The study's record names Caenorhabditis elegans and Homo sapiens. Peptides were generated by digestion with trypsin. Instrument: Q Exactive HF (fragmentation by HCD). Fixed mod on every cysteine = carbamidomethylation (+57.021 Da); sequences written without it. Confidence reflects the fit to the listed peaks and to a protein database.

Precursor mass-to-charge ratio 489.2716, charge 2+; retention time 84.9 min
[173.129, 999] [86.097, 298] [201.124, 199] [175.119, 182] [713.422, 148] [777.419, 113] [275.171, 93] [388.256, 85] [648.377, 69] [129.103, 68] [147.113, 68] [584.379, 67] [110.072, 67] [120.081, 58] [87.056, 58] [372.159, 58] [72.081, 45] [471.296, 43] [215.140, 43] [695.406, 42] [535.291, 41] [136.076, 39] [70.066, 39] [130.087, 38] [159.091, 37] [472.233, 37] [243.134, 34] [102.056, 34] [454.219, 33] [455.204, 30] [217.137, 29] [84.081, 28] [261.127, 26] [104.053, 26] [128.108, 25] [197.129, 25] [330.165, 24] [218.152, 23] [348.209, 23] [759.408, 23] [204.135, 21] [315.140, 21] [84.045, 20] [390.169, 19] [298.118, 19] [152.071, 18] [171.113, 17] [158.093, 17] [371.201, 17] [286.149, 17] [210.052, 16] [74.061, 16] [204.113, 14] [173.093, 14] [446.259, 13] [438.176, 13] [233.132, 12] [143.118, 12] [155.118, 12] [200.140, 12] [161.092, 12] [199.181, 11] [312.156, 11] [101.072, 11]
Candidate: SLELM[Oxidation]LGAK
Confidence in the match: 99%
Calculated mass: 976.5263 Da
Share of listed intensity explained: 73%
Protein match: Coatomer subunit beta (copb-1, Q9TYL9)
Residues: 641-649
Species: Caenorhabditis elegans
Neutral mass: 976.529 Da
Residues the ladder does not order: S1-L2
Identified fragments: 84.045 (imm. E-H2O), 84.081 (imm. K-NH3), 86.097 (imm. L/I), 102.056 (imm. E), 104.053 (imm. M), 129.103 (y1-H2O), 130.087 (y1-NH3), 143.118 (internal LG-CO), 147.113 (y1), 171.113 (internal LG), 173.129 (a2), 200.140 (y2-H2O), 201.124 (b2), 215.140 (internal LE-CO), 218.152 (y2), 233.132 (internal LM[Oxidation]-CO), 243.134 (internal LE), 261.127 (internal LM[Oxidation]), 275.171 (y3), 312.156 (b3-H2O), 330.165 (b3), 372.159 (internal ELM[Oxidation]-H2O), 388.256 (y4), 390.169 (internal ELM[Oxidation]), 471.296 (y5-CH4SO), 535.291 (y5), 584.379 (y6-CH4SO), 648.377 (y6), 713.422 (y7-CH4SO), 759.408 (y7-H2O), 777.419 (y7)